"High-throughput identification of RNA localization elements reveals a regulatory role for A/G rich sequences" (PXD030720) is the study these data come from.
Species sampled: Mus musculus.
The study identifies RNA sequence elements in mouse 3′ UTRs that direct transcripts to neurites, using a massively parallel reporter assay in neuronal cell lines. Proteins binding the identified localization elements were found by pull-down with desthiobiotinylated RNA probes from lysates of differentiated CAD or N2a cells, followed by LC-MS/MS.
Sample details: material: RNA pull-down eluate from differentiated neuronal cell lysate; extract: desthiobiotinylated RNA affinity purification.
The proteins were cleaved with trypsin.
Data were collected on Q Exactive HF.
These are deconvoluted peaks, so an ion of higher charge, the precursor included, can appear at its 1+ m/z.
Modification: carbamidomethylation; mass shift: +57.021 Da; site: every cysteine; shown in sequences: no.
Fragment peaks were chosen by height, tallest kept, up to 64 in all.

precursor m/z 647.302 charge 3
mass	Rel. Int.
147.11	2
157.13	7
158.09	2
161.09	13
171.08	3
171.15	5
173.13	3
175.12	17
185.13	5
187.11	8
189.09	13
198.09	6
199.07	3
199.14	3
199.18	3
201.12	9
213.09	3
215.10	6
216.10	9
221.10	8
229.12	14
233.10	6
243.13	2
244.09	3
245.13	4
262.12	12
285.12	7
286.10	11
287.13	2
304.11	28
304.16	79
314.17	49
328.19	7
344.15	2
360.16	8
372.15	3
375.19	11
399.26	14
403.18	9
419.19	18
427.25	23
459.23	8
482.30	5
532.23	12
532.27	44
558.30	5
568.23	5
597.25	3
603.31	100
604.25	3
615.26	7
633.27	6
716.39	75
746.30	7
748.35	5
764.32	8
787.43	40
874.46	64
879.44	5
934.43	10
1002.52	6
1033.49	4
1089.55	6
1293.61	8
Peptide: TSDVETMSSQSALALDER, probability 99%
Formula: C77H130N22O34S
Matched intensity: 75%
Bond coverage: 16 of 17
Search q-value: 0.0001
Protein match: Microtubule-associated protein 1B (Map1b, P14873)
Protein positions: 1473-1490
Measured neutral mass: 1938.884 Da
Order taken from the database: T1-S2
Fragment matches: 175.12 [y1]; 304.16 [y2]; 419.19 [y3]; 532.27 [y4]; 603.31 [y5]; 716.39 [y6]; 787.43 [y7]; 874.46 [y8]; 1002.52 [y9]; 1089.55 [y10]; 189.09 [b2]; 304.11 [b3]; 403.18 [b4]; 532.23 [b5]; 633.27 [b6]; 764.32 [b7]; 158.09 [y1-NH3]; 287.13 [y2-NH3]; 171.08 [b2-H2O]; 286.10 [b3-H2O]; 615.26 [b6-H2O]; 746.30 [b7-H2O]; 161.09 [a2]; 375.19 [a4]; 157.13 [int. AL-CO]; 185.13 [int. AL]; 187.11 [int. DV-CO]; 198.09 [int. SQ-H2O]; 201.12 [int. VE-CO]; 215.10 [int. DV]; 216.10 [int. SQ]; 229.12 [int. VE]; 233.10 [int. TM]; 344.15 [int. DVE]